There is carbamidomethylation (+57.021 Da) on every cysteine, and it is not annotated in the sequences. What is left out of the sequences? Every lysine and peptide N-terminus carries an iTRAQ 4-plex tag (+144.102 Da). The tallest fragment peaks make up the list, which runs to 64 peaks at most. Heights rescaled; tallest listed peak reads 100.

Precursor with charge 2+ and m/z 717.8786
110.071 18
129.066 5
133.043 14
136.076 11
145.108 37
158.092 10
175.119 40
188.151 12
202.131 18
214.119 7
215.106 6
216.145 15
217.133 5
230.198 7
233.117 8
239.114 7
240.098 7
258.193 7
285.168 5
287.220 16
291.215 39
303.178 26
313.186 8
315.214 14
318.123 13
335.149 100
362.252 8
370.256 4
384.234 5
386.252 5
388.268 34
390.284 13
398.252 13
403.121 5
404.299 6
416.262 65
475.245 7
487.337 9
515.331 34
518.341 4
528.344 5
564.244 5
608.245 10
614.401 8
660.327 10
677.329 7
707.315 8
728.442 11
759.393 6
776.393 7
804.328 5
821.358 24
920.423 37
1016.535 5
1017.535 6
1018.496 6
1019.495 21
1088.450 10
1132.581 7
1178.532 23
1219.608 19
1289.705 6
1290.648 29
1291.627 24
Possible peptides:
  ASLVVNVASDCR (99%)
Elemental formula: C56[13C]3H103N18[15N]O20S
Calculated mass: 1433.7418 Da
Explained intensity: 61%
Cleavages seen: 9 of 11
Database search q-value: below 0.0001
Species: Mus musculus
Measured neutral mass: 1433.743 Da
Residues whose order the peaks leave open: A8-D10
Labelled peaks:
110.071 18 unknown
129.066 5 unknown
133.043 14 imm. C(cam)
136.076 11 unknown
145.108 37 tag ion
158.092 10 y1-NH3
175.119 40 y1
188.151 12 a1
202.131 18 unknown
214.119 7 internal VN
215.106 6 unknown
216.145 15 b1
217.133 5 unknown
230.198 7 unknown
233.117 8 unknown
239.114 7 unknown
240.098 7 unknown
258.193 7 unknown
285.168 5 b2-H2O
287.220 16 unknown
291.215 39 unknown
303.178 26 b2
313.186 8 internal VVN
315.214 14 unknown
318.123 13 y2-NH3
335.149 100 y2
362.252 8 unknown
370.256 4 unknown
384.234 5 unknown
386.252 5 unknown
388.268 34 a3
390.284 13 unknown
398.252 13 b3-H2O
403.121 5 unknown
404.299 6 unknown
416.262 65 b3
475.245 7 unknown
487.337 9 a4
515.331 34 b4
518.341 4 unknown
528.344 5 unknown
564.244 5 unknown
608.245 10 y5
614.401 8 b5
660.327 10 unknown
677.329 7 unknown
707.315 8 y6
728.442 11 b6
759.393 6 unknown
776.393 7 unknown
804.328 5 y7-NH3
821.358 24 y7
920.423 37 y8
1016.535 5 unknown
1017.535 6 unknown
1018.496 6 unknown
1019.495 21 y9
1088.450 10 unknown
1132.581 7 y10
1178.532 23 unknown
1219.608 19 y11
1289.705 6 unknown
1290.648 29 unknown
1291.627 24 unknown

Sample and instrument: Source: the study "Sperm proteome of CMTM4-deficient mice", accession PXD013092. Source organism: Mus musculus. Recorded for this sample: material: sperm; itraq mix: Cmtm4 knockout and wild type. Digestion: trypsin. Tandem mass spectra were obtained on Q Exactive.